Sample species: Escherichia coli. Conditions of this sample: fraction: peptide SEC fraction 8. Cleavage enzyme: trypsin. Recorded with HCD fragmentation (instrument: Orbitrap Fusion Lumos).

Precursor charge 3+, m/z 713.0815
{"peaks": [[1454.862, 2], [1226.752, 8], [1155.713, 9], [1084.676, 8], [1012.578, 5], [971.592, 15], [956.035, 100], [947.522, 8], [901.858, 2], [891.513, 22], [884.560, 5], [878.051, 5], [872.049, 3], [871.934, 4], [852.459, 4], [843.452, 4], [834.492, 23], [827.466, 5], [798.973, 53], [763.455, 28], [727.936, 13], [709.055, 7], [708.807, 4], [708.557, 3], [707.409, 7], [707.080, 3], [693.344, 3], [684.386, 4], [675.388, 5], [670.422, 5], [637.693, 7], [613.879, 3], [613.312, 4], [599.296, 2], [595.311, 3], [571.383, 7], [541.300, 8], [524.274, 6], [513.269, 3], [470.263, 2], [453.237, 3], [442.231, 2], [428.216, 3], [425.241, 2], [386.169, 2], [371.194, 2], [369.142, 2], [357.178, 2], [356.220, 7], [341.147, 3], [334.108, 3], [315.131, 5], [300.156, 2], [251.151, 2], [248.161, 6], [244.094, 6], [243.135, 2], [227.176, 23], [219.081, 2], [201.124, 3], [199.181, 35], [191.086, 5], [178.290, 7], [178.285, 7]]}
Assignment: unidentified
Neutral mass: 2136.223 Da